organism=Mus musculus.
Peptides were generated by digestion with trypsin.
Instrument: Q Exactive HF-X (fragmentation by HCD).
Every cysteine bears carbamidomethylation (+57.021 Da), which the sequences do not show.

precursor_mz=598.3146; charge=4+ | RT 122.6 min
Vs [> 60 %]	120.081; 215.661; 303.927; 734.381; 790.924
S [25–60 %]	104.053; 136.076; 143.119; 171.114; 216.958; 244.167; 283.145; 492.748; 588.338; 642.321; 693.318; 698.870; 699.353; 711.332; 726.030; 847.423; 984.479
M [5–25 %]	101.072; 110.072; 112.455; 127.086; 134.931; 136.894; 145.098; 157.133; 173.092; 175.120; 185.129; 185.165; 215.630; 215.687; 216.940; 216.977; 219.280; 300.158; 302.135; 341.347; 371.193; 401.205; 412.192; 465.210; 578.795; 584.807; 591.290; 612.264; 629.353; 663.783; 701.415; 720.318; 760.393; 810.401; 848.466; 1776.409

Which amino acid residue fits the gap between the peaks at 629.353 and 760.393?
The observed gap, 131.040, agrees with the residue mass of methionine (M), 131.040.

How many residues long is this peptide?
21 amino acid residues.

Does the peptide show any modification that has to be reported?
No.

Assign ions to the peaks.
- 175.12: y1
- 629.35: y5
- 760.39: y6
- 847.42: y7
- 283.15: y7+++
- 984.48: y8
- 492.75: y8++
- 584.81: y10++
- 642.32: y11++
- 698.87: y12++
- 734.38: y13++
- 790.92: y14++
- 412.19: b3
- 612.26: b5
- 711.33: b6
- 810.40: b7
- 465.21: b4-H2O
- 693.32: b6-H2O
- 145.10: int TA-CO
- 157.13: int LA-CO
- 173.09: int TA
- 185.13: int LA
- 300.16: int AEV
- 302.14: int TAE
- 371.19: int ALDA
- 401.21: int TAEV
- 104.05: M immonium
- 110.07: H immonium
- 120.08: F immonium
- 136.08: Y immonium

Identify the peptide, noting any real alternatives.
{"FYTAEVVLALDAIHSMGFIHR": "near certain"}

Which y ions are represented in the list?
y1, y5, y6, y7, y8, y10, y11, y12, y13 and y14.

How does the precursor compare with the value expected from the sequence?
The error is +1.7 ppm relative to the theoretical m/z of 598.3136.